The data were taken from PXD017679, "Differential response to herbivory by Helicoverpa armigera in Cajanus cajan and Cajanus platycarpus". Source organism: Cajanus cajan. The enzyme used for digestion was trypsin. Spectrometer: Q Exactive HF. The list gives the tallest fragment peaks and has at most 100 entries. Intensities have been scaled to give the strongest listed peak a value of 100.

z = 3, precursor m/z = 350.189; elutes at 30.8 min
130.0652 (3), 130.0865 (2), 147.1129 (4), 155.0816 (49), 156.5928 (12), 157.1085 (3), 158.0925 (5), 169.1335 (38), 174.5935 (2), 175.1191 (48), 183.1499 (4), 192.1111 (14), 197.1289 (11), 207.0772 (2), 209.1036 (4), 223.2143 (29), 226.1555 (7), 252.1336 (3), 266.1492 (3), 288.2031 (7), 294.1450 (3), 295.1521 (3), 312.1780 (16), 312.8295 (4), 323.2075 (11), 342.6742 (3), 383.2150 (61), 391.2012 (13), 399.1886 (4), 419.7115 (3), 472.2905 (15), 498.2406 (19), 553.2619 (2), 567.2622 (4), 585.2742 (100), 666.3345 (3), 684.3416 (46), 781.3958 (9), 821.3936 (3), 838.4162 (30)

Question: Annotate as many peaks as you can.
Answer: 175.1191 -> y1+, 312.1780 -> y2+, 156.5928 -> y2++, 383.2150 -> y3+, 192.1111 -> y3++, 498.2406 -> y4+, 585.2742 -> y5+, 684.3416 -> y6+, 342.6742 -> y6++, 781.3958 -> y7+, 391.2012 -> y7++, 838.4162 -> y8+, 419.7115 -> y8++, 157.1085 -> y1-H2O+, 158.0925 -> y1-NH3+, 295.1521 -> y2-NH3+, 567.2622 -> y5-H2O+, 821.3936 -> y8-NH3+, 183.1499 -> a2+, 155.0816 -> PG internal, 169.1335 -> PV-CO internal, 197.1289 -> PV internal, 209.1036 -> AH internal, 252.1336 -> PGP internal, 399.1886 -> PVSD internal, 553.2619 -> PGPVSD internal

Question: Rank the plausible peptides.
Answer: IPGPVSDAHR
Probability: 0.99
Alternatives: none

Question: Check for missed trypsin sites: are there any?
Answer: No site was missed.